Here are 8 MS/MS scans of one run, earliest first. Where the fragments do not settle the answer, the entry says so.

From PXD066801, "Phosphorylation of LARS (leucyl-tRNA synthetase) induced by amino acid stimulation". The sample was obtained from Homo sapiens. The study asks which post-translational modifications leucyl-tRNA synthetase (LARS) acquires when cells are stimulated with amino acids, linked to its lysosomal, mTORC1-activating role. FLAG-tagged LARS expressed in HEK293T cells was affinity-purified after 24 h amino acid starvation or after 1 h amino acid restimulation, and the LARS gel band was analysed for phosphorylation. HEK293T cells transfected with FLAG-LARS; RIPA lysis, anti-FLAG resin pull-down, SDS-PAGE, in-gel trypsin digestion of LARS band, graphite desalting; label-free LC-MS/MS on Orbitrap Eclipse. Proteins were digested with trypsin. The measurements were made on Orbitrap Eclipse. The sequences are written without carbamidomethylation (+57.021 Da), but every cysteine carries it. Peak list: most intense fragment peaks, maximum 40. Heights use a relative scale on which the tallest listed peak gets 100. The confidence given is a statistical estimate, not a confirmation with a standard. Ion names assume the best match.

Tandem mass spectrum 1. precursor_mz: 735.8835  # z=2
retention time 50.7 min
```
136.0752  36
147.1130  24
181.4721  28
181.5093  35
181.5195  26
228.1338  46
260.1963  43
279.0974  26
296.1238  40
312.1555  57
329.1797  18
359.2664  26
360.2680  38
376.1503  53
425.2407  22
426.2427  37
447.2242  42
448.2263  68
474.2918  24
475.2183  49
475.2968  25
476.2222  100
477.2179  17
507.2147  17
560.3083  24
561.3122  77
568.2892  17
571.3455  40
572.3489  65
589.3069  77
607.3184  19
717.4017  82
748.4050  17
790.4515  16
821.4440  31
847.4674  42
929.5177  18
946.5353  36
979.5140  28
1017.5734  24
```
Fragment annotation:
y2 +NY 296.1238
y11 2+ 607.3184
b7 748.4050
b8 +V 847.4674
b9 +V 946.5353
b10 +A 1017.5734
y2-NH3 279.0974
y5-H2O 507.2147
b9-NH3 929.5177
immonium Y 136.0752
Assignment: AVSFKSQVVAGTNY
Certainty: fairly high, 90%
PTMs: none
Molecular formula: C66H103N17O21
Species: Homo sapiens

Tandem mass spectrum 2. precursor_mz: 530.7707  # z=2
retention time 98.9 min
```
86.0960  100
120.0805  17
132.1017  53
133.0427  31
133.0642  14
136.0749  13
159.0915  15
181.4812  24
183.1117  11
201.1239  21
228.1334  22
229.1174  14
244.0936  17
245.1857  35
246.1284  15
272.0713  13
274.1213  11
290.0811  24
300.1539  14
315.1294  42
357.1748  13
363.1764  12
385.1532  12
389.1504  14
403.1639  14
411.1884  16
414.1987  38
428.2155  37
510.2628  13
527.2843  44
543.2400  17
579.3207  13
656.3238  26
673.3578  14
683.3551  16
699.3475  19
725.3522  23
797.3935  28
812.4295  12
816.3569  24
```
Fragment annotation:
y1 +L 132.1017
y2 +L 245.1857
b2 +IN 228.1334
b3 +E 357.1748
b4 +A 428.2155
b5 +V 527.2843
b6 +E 656.3238
b7 +C 816.3569
b4-NH3 411.1884
b5-NH3 510.2628
VE-CO internal 201.1239
VE internal 229.1174
NE internal 244.0936
CL-CO internal 246.1284
EC-H2O internal 272.0713
CL internal 274.1213
EC internal 290.0811
EAV internal 300.1539
NEA internal 315.1294
ECL-H2O internal 385.1532
VEC internal 389.1504
ECL internal 403.1639
NEAV internal 414.1987
immonium L/I 86.0960
immonium C(cam) 133.0427
Assignment: INEAVECLL
Certainty: high, 99%
PTMs: only the fixed ones
Molecular formula: C45H77N11O16S
Species: Homo sapiens

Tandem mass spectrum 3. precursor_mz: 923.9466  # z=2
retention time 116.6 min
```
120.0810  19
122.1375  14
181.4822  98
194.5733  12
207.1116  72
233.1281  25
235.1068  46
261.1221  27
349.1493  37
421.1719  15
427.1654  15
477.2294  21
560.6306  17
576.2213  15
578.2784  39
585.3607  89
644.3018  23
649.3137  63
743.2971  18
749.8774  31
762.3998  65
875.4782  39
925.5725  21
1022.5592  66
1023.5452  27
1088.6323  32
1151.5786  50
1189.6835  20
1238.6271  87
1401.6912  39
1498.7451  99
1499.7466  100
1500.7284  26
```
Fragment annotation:
y5 477.2294
y6 +T 578.2784
y7 +A 649.3137
y8 +L 762.3998
y9 +I 875.4782
y10 +F 1022.5592
y11 +E 1151.5786
y12 +S 1238.6271
y13 +Y 1401.6912
y14 +P 1498.7451
y14 2+ 749.8774
b2 +SF 235.1068
b3 +N 349.1493
a2 207.1116
PY-CO internal 233.1281
PY internal 261.1221
immonium F 120.0810
y14 13C 1499.7466
Assignment: SFNPYSEFILATGSADK
Certainty: high, 99%
PTMs: none
Molecular formula: C84H123N19O28

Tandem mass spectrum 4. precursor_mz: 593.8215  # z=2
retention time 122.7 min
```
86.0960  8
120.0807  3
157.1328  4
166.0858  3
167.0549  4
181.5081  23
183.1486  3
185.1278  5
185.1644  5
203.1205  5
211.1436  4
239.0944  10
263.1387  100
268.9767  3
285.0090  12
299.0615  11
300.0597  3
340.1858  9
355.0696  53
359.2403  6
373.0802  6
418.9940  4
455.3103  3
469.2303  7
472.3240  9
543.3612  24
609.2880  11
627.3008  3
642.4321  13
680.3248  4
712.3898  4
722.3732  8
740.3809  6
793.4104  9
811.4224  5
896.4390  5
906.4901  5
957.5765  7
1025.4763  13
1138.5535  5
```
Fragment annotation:
y1 +F 166.0858
y2 +P 263.1387
b2 +IA 185.1278
b8 811.4224
b8-H2O 793.4104
b9-H2O 906.4901
a2 157.1328
PLE internal 340.1858
PLEE internal 469.2303
PLEEGT internal 627.3008
immonium L/I 86.0960
immonium F 120.0807
Assignment: IAPLEEGTLPF
Certainty: fairly high, 85%
PTMs: none
Molecular formula: C56H87N11O17
Species: Homo sapiens

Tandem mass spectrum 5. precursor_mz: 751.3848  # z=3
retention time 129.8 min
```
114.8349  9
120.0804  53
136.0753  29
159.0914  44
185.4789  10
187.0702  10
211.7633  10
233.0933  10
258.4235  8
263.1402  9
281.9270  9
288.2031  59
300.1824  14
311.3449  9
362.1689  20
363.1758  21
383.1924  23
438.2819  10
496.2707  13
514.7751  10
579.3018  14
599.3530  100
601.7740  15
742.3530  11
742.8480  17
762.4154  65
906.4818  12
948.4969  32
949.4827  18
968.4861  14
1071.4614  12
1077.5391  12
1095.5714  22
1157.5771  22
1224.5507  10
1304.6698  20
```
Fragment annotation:
y2 +LR 288.2031
y5 +PVD 599.3530
y5 2+ 300.1824
y6 +Y 762.4154
y7 +W 948.4969
y8 +F 1095.5714
b3 +(+26)-LDQ 383.1924
b4 +L 496.2707
b8 2+ 514.7751
b9 +E 1157.5771
b9 2+ 579.3018
b10 +F 1304.6698
y8-H2O 1077.5391
y11-NH3 2+ 742.3530
immonium F 120.0804
immonium Y 136.0753
immonium W 159.0914
y11-NH3 2+ 13C 742.8480
Assignment: (+26)-LDQLKQEFEFWYPVDLR
Certainty: medium, 80%

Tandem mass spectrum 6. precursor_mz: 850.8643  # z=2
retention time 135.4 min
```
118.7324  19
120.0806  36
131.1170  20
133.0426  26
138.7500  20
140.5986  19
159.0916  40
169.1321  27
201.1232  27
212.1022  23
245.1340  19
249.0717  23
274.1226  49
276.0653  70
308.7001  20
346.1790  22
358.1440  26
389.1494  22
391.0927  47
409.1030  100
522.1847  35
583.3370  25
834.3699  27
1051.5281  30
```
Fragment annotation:
y2 +DD 249.0717
y3 +C 409.1030
y4 +L 522.1847
b2 +LM 245.1340
b3 +T 346.1790
y3-H2O 391.0927
PEM internal 358.1440
LCD internal 389.1494
immonium F 120.0806
immonium C(cam) 133.0426
Assignment: LMTPEMFSEILCDD
Certainty: fairly high, 90%
PTMs: only the fixed ones
Molecular formula: C72H113N15O26S3
Species: Homo sapiens

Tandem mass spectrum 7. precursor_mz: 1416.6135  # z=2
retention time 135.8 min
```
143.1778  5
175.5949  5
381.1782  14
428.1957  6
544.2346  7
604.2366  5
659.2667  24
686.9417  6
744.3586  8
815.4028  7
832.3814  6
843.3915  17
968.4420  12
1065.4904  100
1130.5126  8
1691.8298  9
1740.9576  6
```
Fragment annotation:
y9 968.4420
y10 +P 1065.4904
b12 1130.5126
PPGE internal 381.1782
PPGEYD internal 659.2667
Assignment: AGCALLGGETAEMPDMYPPGEYDLAGF
Certainty: low, 60%

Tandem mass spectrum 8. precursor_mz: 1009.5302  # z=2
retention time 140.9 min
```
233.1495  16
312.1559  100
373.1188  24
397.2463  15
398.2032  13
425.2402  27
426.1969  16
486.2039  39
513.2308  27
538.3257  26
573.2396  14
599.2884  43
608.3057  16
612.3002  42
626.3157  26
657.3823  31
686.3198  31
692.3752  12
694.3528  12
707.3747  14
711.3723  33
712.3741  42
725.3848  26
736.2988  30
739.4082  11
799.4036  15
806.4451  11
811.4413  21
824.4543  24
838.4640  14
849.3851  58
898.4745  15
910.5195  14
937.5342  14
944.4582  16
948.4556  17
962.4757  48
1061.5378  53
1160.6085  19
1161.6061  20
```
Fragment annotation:
y2 +LT 233.1495
y6 657.3823
b6 736.2988
b7 +I 849.3851
b8 +I 962.4757
b9 +V 1061.5378
b10 +V 1160.6085
b8-H2O 944.4582
PVD internal 312.1559
PDC internal 373.1188
VSNP internal 398.2032
PVDI internal 425.2402
NPVD internal 426.1969
PDCI internal 486.2039
PVDIL internal 538.3257
PDCII internal 599.2884
PDCIII internal 712.3741
b10 13C 1161.6061
Assignment: YSPDCIIIVVSNPVDILT
Certainty: fairly high, 90%
PTMs: only the fixed ones
Molecular formula: C91H148N20O29S
Species: Homo sapiens